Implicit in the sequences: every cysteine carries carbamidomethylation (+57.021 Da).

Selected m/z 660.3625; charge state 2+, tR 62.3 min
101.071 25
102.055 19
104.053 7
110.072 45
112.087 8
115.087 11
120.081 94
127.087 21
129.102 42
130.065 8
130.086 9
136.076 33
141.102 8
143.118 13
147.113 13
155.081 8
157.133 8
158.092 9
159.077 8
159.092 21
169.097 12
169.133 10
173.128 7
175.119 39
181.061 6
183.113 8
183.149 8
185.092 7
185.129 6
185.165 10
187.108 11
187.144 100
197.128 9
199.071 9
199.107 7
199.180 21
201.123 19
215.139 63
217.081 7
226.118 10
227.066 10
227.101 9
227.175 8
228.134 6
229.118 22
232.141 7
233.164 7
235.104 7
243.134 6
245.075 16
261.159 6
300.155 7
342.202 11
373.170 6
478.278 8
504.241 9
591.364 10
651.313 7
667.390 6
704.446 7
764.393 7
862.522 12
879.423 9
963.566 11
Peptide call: TLIIDLFNQDK 99%
Modifications: none | Chemical formula: C60H98N14O19 | Monoisotopic mass: 1318.7133 Da | Mass error: -2.1 ppm | Backbone bonds with an ion: 6 of 10 | Measured neutral mass: 1318.710 Da | Residues whose order the peaks leave open: T1-L2, N8-D10
Peak identities: {"imm Q": 101.071, "imm F": 120.081, "y1-H2O": 129.102, "y1-NH3": 130.086, "y1": 147.113, "a2": 187.144, "b2-H2O": 197.128, "b2": 215.139, "int. IID": 342.202, "y3-NH3": 373.170, "y4": 504.241, "y5": 651.313, "y6": 764.393, "y7": 879.423}

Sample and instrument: Peptides were generated by digestion with trypsin. Fragmentation method: HCD.